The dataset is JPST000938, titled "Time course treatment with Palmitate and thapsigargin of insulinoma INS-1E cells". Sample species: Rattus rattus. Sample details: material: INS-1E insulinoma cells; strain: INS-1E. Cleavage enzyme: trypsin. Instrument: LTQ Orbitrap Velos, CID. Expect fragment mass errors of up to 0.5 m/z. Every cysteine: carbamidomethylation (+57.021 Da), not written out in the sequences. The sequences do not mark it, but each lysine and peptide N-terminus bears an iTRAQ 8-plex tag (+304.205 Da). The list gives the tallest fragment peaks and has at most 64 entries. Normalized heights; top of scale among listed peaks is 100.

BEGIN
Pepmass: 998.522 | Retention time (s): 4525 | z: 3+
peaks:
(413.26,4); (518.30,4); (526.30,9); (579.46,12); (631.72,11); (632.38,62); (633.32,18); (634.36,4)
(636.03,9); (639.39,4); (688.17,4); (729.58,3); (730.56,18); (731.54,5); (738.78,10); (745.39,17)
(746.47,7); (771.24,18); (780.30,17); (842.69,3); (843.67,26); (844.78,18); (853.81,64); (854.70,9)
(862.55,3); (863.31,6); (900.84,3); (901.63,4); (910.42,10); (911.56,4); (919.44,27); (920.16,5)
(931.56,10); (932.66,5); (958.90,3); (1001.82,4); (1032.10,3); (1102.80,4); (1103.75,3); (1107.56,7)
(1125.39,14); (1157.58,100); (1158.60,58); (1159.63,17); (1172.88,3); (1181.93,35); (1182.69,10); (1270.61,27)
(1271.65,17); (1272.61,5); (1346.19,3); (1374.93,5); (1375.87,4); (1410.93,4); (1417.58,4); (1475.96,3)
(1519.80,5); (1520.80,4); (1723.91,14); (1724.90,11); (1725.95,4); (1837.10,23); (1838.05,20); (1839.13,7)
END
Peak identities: [(1157.58, "y10"), (853.81, "b14-H2O²⁺"), (632.38, "y5"), (1158.60, "y10 13C"), (1181.93, "b20²⁺"), (919.44, "b15²⁺"), (1270.61, "y11"), (843.67, "b5"), (1837.10, "b15"), (1838.05, "b15 13C"), (730.56, "b4"), (633.32, "y5 13C"), (745.39, "y6"), (1271.65, "y11 13C"), (1125.39, "b19²⁺"), (1723.91, "b14"), (579.46, "y10²⁺"), (1724.90, "b14 13C"), (738.78, "b12²⁺"), (931.56, "y8"), (636.03, "y11²⁺"), (746.47, "y6 13C"), (932.66, "y8 13C"), (731.54, "b4 13C"), (1102.80, "b8"), (1001.82, "b7"), (1475.96, "b12"), (1172.88, "b20-H2O²⁺"), (1103.75, "b8 13C"), (862.55, "b14²⁺"), (1032.10, "b17²⁺"), (729.58, "b12-H2O²⁺")]
Putative IDs: {"NVLVIGTTGSQTTFLPEGELPECAR": "99%"}
Mods: only the fixed ones; Elemental formula: C123[13C]7H213N34[15N]O43S; Calculated monoisotopic mass: 2992.5482 Da; Share of listed intensity explained: 74%; Bonds covered: 10 of 24; Observed mass: 2992.544 Da; Stretches of unproven order: N1-V4, G6-T7, G9-T12, T13-F14, P16-E17, G18-E19, P21-R25